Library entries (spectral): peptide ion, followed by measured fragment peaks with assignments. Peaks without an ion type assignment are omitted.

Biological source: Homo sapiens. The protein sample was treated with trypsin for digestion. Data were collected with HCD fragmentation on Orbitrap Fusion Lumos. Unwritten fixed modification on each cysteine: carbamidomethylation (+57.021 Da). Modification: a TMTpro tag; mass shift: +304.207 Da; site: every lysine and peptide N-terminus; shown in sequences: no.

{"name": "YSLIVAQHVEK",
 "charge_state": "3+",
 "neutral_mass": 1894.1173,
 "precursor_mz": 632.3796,
 "mzs": [110.071, 136.076, 143.118, 171.113, 209.139, 237.134, 299.171, 305.214, 337.162, 348.166, 365.193, 366.177, 408.749, 436.230, 440.282, 451.320, 463.773, 464.266, 468.278, 508.297, 537.300, 555.310, 557.831, 562.353, 580.363, 599.849, 608.854, 626.705, 640.399, 650.383, 658.389, 668.394, 679.431, 714.432, 722.909, 753.484, 781.478, 816.490, 852.553, 880.547, 926.538, 927.525, 944.549, 951.584, 1015.586, 1051.648, 1079.642, 1114.654, 1216.704, 1227.739],
 "intensities": [57, 2, 2, 2, 10, 10, 2, 7, 4, 4, 2, 2, 28, 5, 3, 39, 7, 4, 13, 5, 4, 20, 5, 12, 89, 3, 18, 4, 6, 6, 6, 75, 72, 3, 5, 6, 100, 38, 3, 45, 4, 6, 5, 45, 15, 5, 44, 8, 2, 2],
 "ion": ["imm(H)", "imm(Y)", "int VA-CO", "int VA", "int HV-CO", "int HV", "int VAQ", "cleaved tag", "int AQH", "int HVE-H2O", "int QHV", "int HVE", "y4++", "int VAQH", "a1", "y1", "y5-H2O++", "y5-NH3++", "b1", "y6++", "b2-H2O", "b2", "y7++", "y2-H2O", "y2", "b8-H2O++", "b8++", "precursor-NH3+++", "a3", "b3-H2O", "b9++", "b3", "y3", "y10++", "b10++", "a4", "b4", "y4", "a5", "b5", "y5-H2O", "y5-NH3", "y5", "b6", "y6", "a7", "b7", "y7", "b8", "y8"]}
How sure: 99%